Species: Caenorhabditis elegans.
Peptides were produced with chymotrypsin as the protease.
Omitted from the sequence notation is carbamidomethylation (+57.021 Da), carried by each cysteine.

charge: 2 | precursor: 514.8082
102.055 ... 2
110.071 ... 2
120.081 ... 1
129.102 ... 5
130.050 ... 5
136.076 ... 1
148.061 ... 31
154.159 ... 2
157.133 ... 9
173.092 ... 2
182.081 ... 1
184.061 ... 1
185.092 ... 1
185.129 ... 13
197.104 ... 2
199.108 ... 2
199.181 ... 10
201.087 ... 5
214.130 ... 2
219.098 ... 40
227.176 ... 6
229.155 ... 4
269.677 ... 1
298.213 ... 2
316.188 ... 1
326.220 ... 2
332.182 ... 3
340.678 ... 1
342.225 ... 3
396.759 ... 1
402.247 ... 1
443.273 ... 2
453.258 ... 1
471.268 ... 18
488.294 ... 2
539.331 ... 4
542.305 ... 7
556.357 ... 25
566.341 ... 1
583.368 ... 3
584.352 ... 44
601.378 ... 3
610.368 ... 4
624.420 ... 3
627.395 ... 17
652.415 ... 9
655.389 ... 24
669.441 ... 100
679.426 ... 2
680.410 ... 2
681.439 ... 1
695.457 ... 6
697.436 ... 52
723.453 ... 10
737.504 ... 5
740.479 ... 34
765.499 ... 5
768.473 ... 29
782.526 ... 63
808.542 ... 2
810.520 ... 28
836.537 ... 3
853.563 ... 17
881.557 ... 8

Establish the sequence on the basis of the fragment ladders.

With m/z 514.8082 and charge 2+, the precursor has a neutral mass of 1027.602 Da.

y series, read from the C-terminus, beginning at water plus a proton (19.018):
y1 148.061: +129.043 = E
y2 219.098: +71.037 = A
y3 332.182: +113.084 = L/I
Last y ion to MH+: 696.43 = a gap that this step does not resolve

Series: b; read from: N-terminus; start: a proton (1.007):
b2 214.130: +213.123 = a mass that would fit G + R, or N + V
b3 342.225: +128.095 = K
b4 471.268: +129.043 = E
b5 584.352: +113.084 = L/I
b6 697.436: +113.084 = L/I
b7 810.520: +113.084 = L/I
b8 881.557: +71.037 = A
Spacing between the final b ion and MH+ minus water: 129.04 = E

Combined: {213.123}KELLLAE. These steps give only the mass of each gap. I and L are not distinguished.

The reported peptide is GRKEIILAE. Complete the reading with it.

213.123 = GR (calculated 213.123)
Its calculated mass is 1027.603 Da, and the precursor gives 1027.602.

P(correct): 99%
Marked peaks:
102.055  imm E
130.050  y1-18
148.061  y1
197.104  b2-17
201.087  y2-18
214.130  b2
219.098  y2
298.213  int(ILA)
332.182  y3
342.225  b3
396.759  b7-18^2
443.273  a4
453.258  b4-18
471.268  b4
556.357  a5
566.341  b5-18
584.352  b5
669.441  a6
679.426  b6-18
680.410  b6-17
697.436  b6
782.526  a7
810.520  b7
853.563  a8
881.557  b8